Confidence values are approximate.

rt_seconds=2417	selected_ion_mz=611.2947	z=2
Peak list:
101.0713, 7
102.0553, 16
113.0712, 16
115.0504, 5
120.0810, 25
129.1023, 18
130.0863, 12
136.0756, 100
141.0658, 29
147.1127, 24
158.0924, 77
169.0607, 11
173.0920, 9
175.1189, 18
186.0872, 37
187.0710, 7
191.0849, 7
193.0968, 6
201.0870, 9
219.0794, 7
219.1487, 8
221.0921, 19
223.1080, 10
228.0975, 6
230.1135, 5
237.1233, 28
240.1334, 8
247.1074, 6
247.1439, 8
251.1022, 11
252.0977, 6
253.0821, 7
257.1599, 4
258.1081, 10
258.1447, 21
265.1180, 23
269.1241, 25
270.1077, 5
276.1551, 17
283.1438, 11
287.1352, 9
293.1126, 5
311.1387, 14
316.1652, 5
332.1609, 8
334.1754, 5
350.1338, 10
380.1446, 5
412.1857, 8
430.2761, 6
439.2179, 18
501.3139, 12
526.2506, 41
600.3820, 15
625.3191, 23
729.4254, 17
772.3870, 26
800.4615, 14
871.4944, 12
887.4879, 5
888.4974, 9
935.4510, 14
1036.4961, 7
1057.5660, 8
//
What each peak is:
- 136.0756: Imm-Y
- 158.0924: a2
- 526.2506: y4
- 186.0872: b2
- 237.1233: internal-TY-CO
- 772.3870: y6
- 120.0810: Imm-F
- 269.1241: b3-H2O
- 147.1127: y1
- 265.1180: internal-TY
- 625.3191: y5
- 258.1447: y2-H2O
- 129.1023: y1-H2O
- 439.2179: y3
- 276.1551: y2
- 102.0553: Imm-E
- 935.4510: y7
- 311.1387: internal-YF
- 130.0863: y1-NH3
- 169.0607: b2-NH3
- 251.1022: internal-SY
- 283.1438: internal-YF-CO
- 223.1080: internal-SY-CO
- 287.1352: b3
- 173.0920: internal-AT
- 412.1857: internal-TYF
- 219.1487: internal-FV-CO
- 247.1439: internal-FV
- 1036.4961: y8
- 247.1074: internal-TY-H2O
- 380.1446: internal-SYE
- 334.1754: internal-FVS
- 270.1077: b3-NH3
- 293.1126: internal-YE
- 316.1652: internal-FVS-H2O
Assignment: NATYFVSYEK (0.99)
PTMs: none
Chemical formula: C57H80N12O18
Calculated monoisotopic mass: 1220.5714 Da
Explained intensity: 70%
Bond coverage: 8 of 9

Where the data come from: Sample source (organism): Synechococcus elongatus PCC 7942 = FACHB-805. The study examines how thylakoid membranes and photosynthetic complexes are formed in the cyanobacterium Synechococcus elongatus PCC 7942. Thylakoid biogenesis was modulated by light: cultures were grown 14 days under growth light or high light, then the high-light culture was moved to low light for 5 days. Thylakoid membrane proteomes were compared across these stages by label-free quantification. Sample details: strain: PCC 7942; material: isolated thylakoid membranes; genotype: wild type; medium: BG11; treatment: growth light (40 µmol photons m-2 s-1); time: 14 days. The enzyme used for digestion was trypsin. Acquisition instrument: Q Exactive.